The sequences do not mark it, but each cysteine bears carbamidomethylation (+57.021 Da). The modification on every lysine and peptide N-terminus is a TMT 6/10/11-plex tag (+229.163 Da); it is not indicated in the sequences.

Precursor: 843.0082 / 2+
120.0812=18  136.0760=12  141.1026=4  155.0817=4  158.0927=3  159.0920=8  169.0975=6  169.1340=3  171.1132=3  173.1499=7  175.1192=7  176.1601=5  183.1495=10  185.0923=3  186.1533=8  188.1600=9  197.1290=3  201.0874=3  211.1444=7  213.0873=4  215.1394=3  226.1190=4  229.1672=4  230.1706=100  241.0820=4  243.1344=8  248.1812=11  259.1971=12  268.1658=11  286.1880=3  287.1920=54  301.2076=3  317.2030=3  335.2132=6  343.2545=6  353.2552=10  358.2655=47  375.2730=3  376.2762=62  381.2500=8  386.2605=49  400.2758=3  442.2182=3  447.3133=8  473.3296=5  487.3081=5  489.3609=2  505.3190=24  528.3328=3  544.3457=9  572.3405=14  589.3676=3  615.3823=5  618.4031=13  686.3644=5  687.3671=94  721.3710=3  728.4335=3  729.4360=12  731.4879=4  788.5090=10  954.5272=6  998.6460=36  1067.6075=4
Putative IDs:
1) GVWDPLGLIEK | 99%
Chemical formula: C74[13C]8H131N15[15N]2O20 | Calculated monoisotopic mass: 1683.9965 Da | Protein: Light harvesting protein (EMIHUDRAFT_420185, R1D627) | Residues: 41-51 | Precursor neutral mass: 1684.002 Da | Order not fixed by the main ion series: P5-L6
Fragment matches: 376.2762: y1; 505.3190: y2; 618.4031: y3; 731.4879: y4; 788.5090: y5; 998.6460: y7; 287.1920: b1; 386.2605: b2; 572.3405: b3; 687.3671: b4; 954.5272: b7; 1067.6075: b8; 487.3081: y2-H2O; 259.1971: a1; 358.2655: a2; 544.3457: a3; 171.1132: internal LG; 183.1495: internal PL-CO; 185.0923: internal DP-CO; 211.1444: internal PL; 213.0873: internal DP; 215.1394: internal IE-CO; 243.1344: internal IE; 268.1658: internal PLG; 381.2500: internal PLGL; 159.0920: imm. W; 230.1706: intact tag

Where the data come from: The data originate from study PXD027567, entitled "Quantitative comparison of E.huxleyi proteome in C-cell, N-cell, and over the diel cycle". organism=Emiliania huxleyi. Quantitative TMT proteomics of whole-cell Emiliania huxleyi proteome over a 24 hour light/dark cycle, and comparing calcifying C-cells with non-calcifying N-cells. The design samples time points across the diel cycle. The proteins were cleaved with trypsin. Instrument used: Q Exactive HF. Fragmentation used: HCD.